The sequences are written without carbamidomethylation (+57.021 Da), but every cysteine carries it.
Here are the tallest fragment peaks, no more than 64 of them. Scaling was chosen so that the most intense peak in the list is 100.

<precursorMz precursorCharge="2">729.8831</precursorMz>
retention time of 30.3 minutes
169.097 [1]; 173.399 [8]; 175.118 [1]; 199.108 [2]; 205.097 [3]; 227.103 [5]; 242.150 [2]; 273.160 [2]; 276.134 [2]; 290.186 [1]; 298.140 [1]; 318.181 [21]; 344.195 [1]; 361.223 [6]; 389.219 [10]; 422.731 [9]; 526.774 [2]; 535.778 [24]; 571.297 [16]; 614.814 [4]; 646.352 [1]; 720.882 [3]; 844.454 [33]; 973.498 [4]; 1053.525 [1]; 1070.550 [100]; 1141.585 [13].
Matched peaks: y1 +R 175.118, y5 646.352, y7 +PT 844.454, y7^2 422.731, y8 +E 973.498, y9 +P 1070.550, y9^2 535.778, y10 +A 1141.585, y10^2 571.297, b2 +FG 205.097, b3 +I 318.181, b4 +A 389.219, y9-NH3 1053.525, y9-H2O^2 526.774, a3 290.186, a4 361.223, p-H2O^2 720.882, int AP 169.097, int PT 199.108, int PE 227.103, int QL 242.150, int APE 298.140
Best candidate: FGIAPEPTTEQLR
Confidence: 99%
Modified residues: none; Chemical formula: C65H103N17O21; Mass error: +0.1 ppm; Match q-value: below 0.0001; Protein match: Probable cytosol aminopeptidase (pepA, A0A0D8FY16); Residues: 44-56; Organism: Ferrimicrobium acidiphilum; Stretches of unproven order: F1-G2, P7-T8, T9-L12

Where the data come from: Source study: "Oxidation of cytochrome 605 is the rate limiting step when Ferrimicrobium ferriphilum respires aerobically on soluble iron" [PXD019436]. Sample species: Ferrimicrobium acidiphilum DSM 19497. Experimental condition: run type: fraction series; strain: DSM 19497; material: cells; fraction: basic reverse phase fraction 07. Protein digestion was performed with trypsin. Acquired on Orbitrap Fusion with HCD.